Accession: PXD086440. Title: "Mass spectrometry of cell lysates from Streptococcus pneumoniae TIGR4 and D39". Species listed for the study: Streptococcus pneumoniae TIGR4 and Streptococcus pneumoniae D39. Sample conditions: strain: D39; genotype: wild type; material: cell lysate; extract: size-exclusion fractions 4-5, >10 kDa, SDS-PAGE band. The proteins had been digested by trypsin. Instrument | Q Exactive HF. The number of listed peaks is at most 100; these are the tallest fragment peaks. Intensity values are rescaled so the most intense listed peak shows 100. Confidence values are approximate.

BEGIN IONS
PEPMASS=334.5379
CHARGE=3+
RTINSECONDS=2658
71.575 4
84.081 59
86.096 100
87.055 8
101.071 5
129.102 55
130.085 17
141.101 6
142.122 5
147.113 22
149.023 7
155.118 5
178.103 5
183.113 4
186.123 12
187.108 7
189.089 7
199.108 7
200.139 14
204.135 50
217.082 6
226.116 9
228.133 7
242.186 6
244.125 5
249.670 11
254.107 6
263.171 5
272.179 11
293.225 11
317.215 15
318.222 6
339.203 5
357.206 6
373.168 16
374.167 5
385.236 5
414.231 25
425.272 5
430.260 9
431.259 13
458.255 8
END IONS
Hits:
* LKDTLNLGK, 0.99
Formula: C44H80N12O14; Error: +0.2 ppm; Explained intensity: 73%; Organism: Streptococcus pneumoniae; Stretches of unproven order: L1-K2, D3-T4
Peak assignments:
  84.081 immonium K-NH3
  86.096 immonium L/I
  87.055 immonium N
  129.102 y1-H2O+
  130.085 y1-NH3+
  147.113 y1+
  186.123 y2-H2O+
  187.108 y2-NH3+
  189.089 DT-CO internal
  200.139 LN-CO internal
  204.135 y2+
  217.082 DT internal
  228.133 LN internal
  242.186 b2+
  317.215 y3+
  339.203 b3-H2O+
  414.231 y4-NH3+
  431.259 y4+
  458.255 b4+